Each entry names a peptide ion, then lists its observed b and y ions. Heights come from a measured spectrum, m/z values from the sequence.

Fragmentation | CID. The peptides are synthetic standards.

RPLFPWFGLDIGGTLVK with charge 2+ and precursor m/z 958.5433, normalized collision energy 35
• 359.265;4.7 y3
• 367.245;2.7 b3
• 401.737;0.1 y8^2
• 458.279;0.4 y9^2
• 460.313;2.5 y4
• 501.271;1.5 b8^2
• 514.314;17.3 b4
• 517.334;3.7 y5
• 557.813;3.1 b9^2
• 560.324;0.8 y11^2
• 574.356;8.8 y6
• 611.366;1.7 b5
• 615.327;16.7 b10^2
• 653.364;0.7 y12^2
• 671.869;8.0 b11^2
• 687.440;68.8 y7
• 700.380;8.1 b12^2
• 728.890;5.1 b13^2
• 775.424;2.7 y14^2
• 779.414;26.3 b14^2
• 797.446;11.8 b6
• 802.467;7.9 y8
• 835.956;20.6 b15^2
• 880.493;1.1 y16^2
• 885.490;25.3 b16^2
• 915.551;7.7 y9
• 944.514;12.7 b7
• 972.572;3.5 y10
• 1001.536;4.2 b8
• 1114.620;11.9 b9
• 1119.641;5.8 y11
• 1229.647;100.0 b10
• 1305.720;2.0 y12
• 1342.731;16.7 b11
• 1399.752;7.3 b12
• 1402.773;13.0 y13
• 1456.774;4.3 b13
• 1549.841;3.8 y14
• 1557.821;8.8 b14
• 1662.925;3.7 y15
• 1670.905;12.7 b15
• 1759.978;4.8 y16
• 1769.974;11.8 b16

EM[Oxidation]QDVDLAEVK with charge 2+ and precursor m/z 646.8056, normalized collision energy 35
• 246.181;14.0 y2
• 277.085;3.9 b2
• 280.176;0.3 y5^2
• 375.224;20.5 y3
• 387.224;10.6 y7^2
• 405.144;3.0 b3
• 446.261;25.4 y4
• 508.767;15.0 y9^2
• 520.171;2.2 b4
• 559.345;18.6 y5
• 582.284;22.6 y10^2
• 619.239;10.0 b5
• 674.372;100.0 y6
• 734.266;2.4 b6
• 773.440;19.4 y7
• 847.350;2.8 b7
• 888.467;23.4 y8
• 918.387;4.2 b8
• 1016.526;18.8 y9
• 1047.430;7.0 b9
• 1146.498;5.4 b10
• 1163.561;1.4 y10

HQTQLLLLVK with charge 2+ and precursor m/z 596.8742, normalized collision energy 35
• 246.181;10.1 y2
• 266.125;23.4 b2
• 293.220;0.1 y5^2
• 359.265;11.0 y3
• 361.203;5.2 b6^2
• 367.172;3.0 b3
• 413.792;0.5 y7^2
• 417.745;18.0 b7^2
• 464.315;1.0 y8^2
• 472.349;13.8 y4
• 474.287;13.9 b8^2
• 495.231;3.0 b4
• 523.821;2.0 b9^2
• 528.345;7.3 y9^2
• 585.433;8.8 y5
• 608.315;4.5 b5
• 698.517;6.1 y6
• 721.399;17.2 b6
• 826.576;11.8 y7
• 834.483;32.0 b7
• 927.624;100.0 y8
• 947.567;32.5 b8
• 1046.636;20.6 b9
• 1055.682;41.5 y9

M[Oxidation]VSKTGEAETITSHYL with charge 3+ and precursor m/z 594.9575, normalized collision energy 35
• 247.111;6.8 b2
• 260.132;0.8 y4^2
• 282.147;0.2 b5^2
• 295.165;9.8 y2
• 310.656;0.2 y5^2
• 310.657;0.2 b6^2
• 334.143;2.2 b3
• 367.198;6.3 y6^2
• 375.179;2.2 b7^2
• 410.697;8.3 b8^2
• 417.721;9.8 y7^2
• 432.224;11.6 y3
• 462.238;3.9 b4
• 475.218;37.0 b9^2
• 482.243;3.9 y8^2
• 517.761;28.7 y9^2
• 519.256;35.8 y4
• 525.742;50.1 b10^2
• 563.286;5.1 b5
• 610.793;2.7 y11^2
• 620.304;100.0 y5
• 620.307;100.0 b6
• 632.808;34.2 b12^2
• 661.317;8.3 y12^2
• 676.324;5.8 b13^2
• 725.365;1.5 y13^2
• 733.388;30.2 y6
• 744.854;59.8 b14^2
• 749.350;10.2 b7
• 768.881;43.8 y14^2
• 818.415;4.7 y15^2
• 820.387;7.5 b8
• 826.385;62.9 b15^2
• 834.436;34.5 y7
• 949.430;13.2 b9
• 963.478;4.4 y8
• 1034.515;1.1 y9
• 1050.477;8.1 b10
• 1163.558;0.3 y10
• 1163.561;0.3 b11
• 1220.579;0.1 y11
• 1264.609;0.1 b12
• 1321.627;0.1 y12
• 1635.822;0.1 y15